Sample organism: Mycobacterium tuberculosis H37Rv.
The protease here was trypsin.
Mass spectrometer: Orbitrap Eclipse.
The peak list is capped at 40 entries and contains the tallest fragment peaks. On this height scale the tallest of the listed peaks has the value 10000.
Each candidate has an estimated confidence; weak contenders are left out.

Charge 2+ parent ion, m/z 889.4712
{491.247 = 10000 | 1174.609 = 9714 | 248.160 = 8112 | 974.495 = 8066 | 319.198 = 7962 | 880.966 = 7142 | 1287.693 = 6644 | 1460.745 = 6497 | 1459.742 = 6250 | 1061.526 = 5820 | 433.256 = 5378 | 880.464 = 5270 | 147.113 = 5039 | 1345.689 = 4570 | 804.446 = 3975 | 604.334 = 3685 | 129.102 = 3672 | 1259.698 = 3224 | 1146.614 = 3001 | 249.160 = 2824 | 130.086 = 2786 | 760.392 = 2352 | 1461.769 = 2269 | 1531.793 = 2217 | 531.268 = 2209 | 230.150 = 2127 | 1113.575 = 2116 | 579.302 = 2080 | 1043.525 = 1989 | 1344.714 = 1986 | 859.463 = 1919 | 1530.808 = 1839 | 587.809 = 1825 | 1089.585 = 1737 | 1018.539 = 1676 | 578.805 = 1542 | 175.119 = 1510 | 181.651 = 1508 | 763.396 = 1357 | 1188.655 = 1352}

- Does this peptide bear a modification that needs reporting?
  Modifications to report: none.

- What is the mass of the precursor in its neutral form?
  That works out to 1776.928 Da: (m/z − 1.00728) × 2.

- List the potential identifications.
  YLRPTEVDSLIGDATK
Probability correct: 99%
Could also be: none

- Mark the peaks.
  y1 at 147.113 | y2 at 248.160 | y3 at 319.198 | y5 at 491.247 | y6 at 604.334 | y8 at 804.446 | y10 at 1018.539 | y13 at 1345.689 | b3 at 433.256 | b6 at 760.392 | b7 at 859.463 | b8 at 974.495 | b9 at 1061.526 | b9++ at 531.268 | b10 at 1174.609 | b10++ at 587.809 | b11 at 1287.693 | b12 at 1344.714 | b13 at 1459.742 | y1-H2O at 129.102 | y1-NH3 at 130.086 | y2-H2O at 230.150 | b9-H2O at 1043.525 | b10-H2O++ at 578.805 | a2 at 249.160 | a10 at 1146.614 | a11 at 1259.698 | parent-H2O++ at 880.464 | b10-H2O++ M+1 at 579.302 | parent-H2O++ M+1 at 880.966 | b13 M+1 at 1460.745

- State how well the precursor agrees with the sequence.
  Referenced to the computed m/z of 889.4702, the error is +1.2 ppm.

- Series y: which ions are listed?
  y1, y2, y3, y5, y6, y8, y10 and y13.

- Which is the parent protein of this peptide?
  GDP-mannose 4,6-dehydratase (gmdA, P71790), residues 280 to 295.

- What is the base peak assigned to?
  At m/z 491.247: y5, corresponding to the last 5 residues (GDATK), charge 1+.